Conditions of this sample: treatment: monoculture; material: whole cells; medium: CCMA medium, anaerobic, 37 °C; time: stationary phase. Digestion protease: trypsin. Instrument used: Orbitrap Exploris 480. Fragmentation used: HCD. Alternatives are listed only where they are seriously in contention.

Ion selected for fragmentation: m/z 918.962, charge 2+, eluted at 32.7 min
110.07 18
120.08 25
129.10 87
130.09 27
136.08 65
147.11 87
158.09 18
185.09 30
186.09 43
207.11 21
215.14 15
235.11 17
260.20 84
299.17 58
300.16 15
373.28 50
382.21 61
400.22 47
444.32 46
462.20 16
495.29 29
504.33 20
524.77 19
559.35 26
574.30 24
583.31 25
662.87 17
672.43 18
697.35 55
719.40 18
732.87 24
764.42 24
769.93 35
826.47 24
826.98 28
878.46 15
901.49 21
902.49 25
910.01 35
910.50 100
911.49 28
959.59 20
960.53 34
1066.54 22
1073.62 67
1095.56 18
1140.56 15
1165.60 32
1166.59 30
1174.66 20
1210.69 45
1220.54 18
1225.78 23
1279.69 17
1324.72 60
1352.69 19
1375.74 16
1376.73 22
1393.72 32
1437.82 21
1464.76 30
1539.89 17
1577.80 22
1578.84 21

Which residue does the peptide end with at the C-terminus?
Lysine, i.e. K.

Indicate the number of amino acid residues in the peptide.
Length: 16 residues.

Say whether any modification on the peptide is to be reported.
No, there is none to report.

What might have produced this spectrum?
PSYNSNTLNNDIMLIK
Est. probability: 99%
Competing matches: none

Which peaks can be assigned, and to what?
{"y1-18": 129.10, "y1-17": 130.09, "Y immonium": 136.08, "y1": 147.11, "b2": 185.09, "y2": 260.20, "y3": 373.28, "b4": 462.20, "y4": 504.33, "y8": 960.53, "y9": 1073.62, "y10": 1174.66, "b11": 1220.54, "y12": 1375.74}

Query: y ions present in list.
y1, y2, y3, y4, y8, y9, y10 and y12.